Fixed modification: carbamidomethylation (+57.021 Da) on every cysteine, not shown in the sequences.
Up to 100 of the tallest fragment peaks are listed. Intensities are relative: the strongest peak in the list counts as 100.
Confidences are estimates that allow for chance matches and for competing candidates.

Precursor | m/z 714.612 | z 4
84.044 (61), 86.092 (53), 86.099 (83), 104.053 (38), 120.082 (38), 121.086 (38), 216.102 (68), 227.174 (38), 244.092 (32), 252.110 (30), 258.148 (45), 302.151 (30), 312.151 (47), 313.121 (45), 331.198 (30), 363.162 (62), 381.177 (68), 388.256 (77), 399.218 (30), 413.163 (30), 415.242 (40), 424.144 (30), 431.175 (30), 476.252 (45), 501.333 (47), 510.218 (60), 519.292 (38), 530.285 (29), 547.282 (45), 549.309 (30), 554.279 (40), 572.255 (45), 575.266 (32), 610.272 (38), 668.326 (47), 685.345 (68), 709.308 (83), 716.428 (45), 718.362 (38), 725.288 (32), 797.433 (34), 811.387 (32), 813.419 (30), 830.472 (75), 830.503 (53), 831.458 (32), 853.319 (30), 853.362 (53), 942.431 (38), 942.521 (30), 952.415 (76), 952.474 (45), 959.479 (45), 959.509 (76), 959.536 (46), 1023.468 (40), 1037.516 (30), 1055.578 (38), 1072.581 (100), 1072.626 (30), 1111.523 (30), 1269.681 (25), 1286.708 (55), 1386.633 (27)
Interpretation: SGPPGEEAQVASQFIADVIENSQIIQK
ID confidence: 0.90
Matched intensity: 42% | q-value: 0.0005 | Protein match: Exosome complex component RRP43 (EXOSC8, Q96B26) | Location: 95-121 | Species: Homo sapiens | Observed mass: 2854.419 Da | Order taken from the database: S1-Q9, S12-A16, D17-V18, S22-Q23, I25-K27
Assignments: 84.044 immonium E-H2O, 86.099 immonium L/I, 120.082 immonium F, 258.148 y2-NH3, 363.162 internal SQF, 381.177 internal PPGE, 388.256 y3, 413.163 internal PGEE, 501.333 y4, 510.218 internal PPGEE, 716.428 y6, 830.472 y7, 853.362 b9, 952.415 b10, 952.474 p^3+, 959.509 y8, 1023.468 b11, 1055.578 y9-NH3, 1072.581 y9, 1269.681 y11-NH3, 1286.708 y11

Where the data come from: Organism(s): Homo sapiens. The sample: strain: 414C2 induced pluripotent stem cell line; material: cells. The proteins were cleaved with trypsin. MS instrument: TripleTOF 5600.